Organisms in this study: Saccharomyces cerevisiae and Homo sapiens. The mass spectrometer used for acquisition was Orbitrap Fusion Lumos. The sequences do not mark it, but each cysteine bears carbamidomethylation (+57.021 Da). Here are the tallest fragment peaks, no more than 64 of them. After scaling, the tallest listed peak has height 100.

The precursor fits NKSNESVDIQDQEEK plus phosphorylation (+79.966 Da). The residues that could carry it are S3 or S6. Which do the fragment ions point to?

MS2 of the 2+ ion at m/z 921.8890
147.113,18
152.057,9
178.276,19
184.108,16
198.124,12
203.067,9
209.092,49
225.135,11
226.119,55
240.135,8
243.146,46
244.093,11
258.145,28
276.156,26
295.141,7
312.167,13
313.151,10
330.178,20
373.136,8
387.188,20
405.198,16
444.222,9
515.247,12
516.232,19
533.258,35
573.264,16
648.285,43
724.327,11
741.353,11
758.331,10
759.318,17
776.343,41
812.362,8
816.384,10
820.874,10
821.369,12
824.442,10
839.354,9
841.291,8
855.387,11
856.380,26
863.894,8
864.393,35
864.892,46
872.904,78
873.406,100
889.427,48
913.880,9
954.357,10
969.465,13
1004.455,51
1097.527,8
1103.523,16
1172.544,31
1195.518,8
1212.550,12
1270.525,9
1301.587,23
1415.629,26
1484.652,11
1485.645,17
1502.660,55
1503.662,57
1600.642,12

The ion evidence from b3 at 330.178, b4 at 444.222 and b5 at 573.264 matches a modified S6 and not a modification on S3. The peptide is NKSNES[Phospho]VDIQDQEEK, with the modification on S6.

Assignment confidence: firm, 99%
Fragment matches: y1 (147.11), b2-H2O (225.14), b2-NH3 (226.12), b2 (243.15), int NE (244.09), y2-H2O (258.15), y2 (276.16), b3-H2O (312.17), b3-NH3 (313.15), b3 (330.18), int DQE (373.14), y3-H2O (387.19), y3 (405.20), b4 (444.22), y4-H2O (515.25), y4-NH3 (516.23), y4 (533.26), b5 (573.26), y5 (648.29), b7-H3PO4 (741.35), y6-H2O (758.33), y6-NH3 (759.32), y6 (776.34), b8-H3PO4 (856.38), precursor-H3PO4^2 (872.90), precursor-H3PO4^2 M+1 (873.41), y7 (889.43), b8 (954.36), b9-H3PO4 (969.47), y8 (1004.46), b10-H3PO4 (1097.53), y9 (1103.52), y10-H3PO4 (1172.54), b11-H3PO4 (1212.55), y10 (1270.53), y11-H3PO4 (1301.59), y12-H3PO4 (1415.63), y13-H3PO4 (1502.66), y13-H3PO4 M+1 (1503.66), y13 (1600.64)